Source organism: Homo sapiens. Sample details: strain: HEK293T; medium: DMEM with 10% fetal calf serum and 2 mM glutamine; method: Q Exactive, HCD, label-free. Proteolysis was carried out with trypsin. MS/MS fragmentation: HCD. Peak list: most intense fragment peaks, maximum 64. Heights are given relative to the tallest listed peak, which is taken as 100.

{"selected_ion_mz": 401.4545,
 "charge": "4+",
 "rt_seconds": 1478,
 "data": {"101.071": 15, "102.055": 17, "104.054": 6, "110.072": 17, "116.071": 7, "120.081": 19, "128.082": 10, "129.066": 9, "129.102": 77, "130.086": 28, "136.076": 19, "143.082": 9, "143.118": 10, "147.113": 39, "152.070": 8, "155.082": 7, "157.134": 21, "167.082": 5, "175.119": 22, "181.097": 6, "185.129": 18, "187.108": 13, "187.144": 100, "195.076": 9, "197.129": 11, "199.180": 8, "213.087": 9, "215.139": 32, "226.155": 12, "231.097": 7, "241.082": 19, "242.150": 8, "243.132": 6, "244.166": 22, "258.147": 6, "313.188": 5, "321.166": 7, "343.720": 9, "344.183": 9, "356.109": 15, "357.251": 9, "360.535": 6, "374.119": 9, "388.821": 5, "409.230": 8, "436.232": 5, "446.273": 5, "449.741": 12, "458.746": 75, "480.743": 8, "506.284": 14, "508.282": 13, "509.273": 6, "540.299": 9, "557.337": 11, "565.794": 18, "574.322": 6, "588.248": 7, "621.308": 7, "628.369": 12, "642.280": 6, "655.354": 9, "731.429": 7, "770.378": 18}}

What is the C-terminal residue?
Lysine [K].

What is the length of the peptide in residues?
A total of 14 residues.

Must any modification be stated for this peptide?
Nope.

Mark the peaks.
y1 = 147.11 | y6^2 = 343.72 | y8^2 = 458.75 | y9^2 = 508.28 | y10^2 = 565.79 | b2 = 215.14 | b3 = 344.18 | b5 = 588.25 | y1-H2O = 129.10 | y1-NH3 = 130.09 | y8-H2O^2 = 449.74 | y11-H2O^2 = 621.31 | b2-H2O = 197.13 | a2 = 187.14 | internal PSK = 313.19 | internal EED-H2O = 356.11 | internal EED = 374.12 | immonium E = 102.06

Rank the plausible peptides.
TLEEDVDDRAPSKK (99%)

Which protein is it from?
Nucleolar GTP-binding protein 2 (GNL2, Q13823), residues 642 to 655.

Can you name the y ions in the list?
y1, y6, y8, y9 and y10.